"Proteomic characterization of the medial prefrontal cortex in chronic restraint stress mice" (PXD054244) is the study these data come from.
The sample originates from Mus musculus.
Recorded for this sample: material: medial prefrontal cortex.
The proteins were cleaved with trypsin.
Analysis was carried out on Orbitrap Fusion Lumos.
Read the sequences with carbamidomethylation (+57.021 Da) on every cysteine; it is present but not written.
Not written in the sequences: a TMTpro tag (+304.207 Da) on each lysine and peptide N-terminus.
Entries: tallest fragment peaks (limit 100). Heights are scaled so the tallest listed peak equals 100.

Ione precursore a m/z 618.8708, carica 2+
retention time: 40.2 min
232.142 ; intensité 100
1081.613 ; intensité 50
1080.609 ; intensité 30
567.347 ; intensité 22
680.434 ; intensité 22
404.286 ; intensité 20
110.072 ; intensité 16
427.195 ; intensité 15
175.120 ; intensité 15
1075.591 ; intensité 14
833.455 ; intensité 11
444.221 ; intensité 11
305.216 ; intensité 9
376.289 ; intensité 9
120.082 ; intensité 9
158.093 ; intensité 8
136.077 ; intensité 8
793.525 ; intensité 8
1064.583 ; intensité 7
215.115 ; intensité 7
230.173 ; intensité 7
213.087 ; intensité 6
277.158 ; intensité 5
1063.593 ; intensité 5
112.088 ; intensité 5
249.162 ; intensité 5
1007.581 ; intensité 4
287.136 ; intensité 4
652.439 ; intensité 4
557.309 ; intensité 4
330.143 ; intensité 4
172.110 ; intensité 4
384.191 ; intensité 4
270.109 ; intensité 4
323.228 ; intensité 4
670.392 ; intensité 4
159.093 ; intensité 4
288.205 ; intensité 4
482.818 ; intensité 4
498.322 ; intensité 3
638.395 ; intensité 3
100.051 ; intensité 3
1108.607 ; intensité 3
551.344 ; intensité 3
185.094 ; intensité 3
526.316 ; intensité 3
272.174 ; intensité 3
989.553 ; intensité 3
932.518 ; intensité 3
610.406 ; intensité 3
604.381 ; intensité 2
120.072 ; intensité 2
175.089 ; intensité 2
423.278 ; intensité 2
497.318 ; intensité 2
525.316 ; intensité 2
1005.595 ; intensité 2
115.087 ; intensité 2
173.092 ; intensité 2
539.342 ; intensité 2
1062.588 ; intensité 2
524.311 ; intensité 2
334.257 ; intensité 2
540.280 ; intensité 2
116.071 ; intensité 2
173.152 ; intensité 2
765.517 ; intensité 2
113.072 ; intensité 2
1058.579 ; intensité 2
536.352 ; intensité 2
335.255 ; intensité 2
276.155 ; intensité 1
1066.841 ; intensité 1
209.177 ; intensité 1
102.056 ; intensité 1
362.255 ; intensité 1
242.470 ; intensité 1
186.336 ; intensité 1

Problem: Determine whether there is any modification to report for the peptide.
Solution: No reportable modification.

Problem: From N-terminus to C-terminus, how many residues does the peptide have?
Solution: 8 residues long.

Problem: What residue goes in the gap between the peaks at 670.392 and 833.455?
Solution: The observed gap, 163.063, agrees with the residue mass of tyrosine (Y), 163.063.

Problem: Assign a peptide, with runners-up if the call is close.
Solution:
* VYLLPDGR | very strong

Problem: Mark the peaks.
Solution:
232.142,y(2)
567.347,b(2)
680.434,b(3)
404.286,b(1)
427.195,y(4)-17
175.120,y(1)
833.455,y(7)
444.221,y(4)
305.216,tag ion
376.289,a(1)
158.093,y(1)-17
136.077,Y immonium
793.525,b(4)
215.115,y(2)-17
213.087,int. PD
277.158,int. YL
112.088,R-17 immonium
249.162,int. YL-28
652.439,a(3)
557.309,y(5)
330.143,y(3)-17
270.109,int. PDG
670.392,y(6)
185.094,int. PD-28
1005.595,b(6)
540.280,y(5)-17

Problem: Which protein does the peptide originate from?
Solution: Myotubularin-related protein 5 (Sbf1, Q6ZPE2), residues 902 to 909.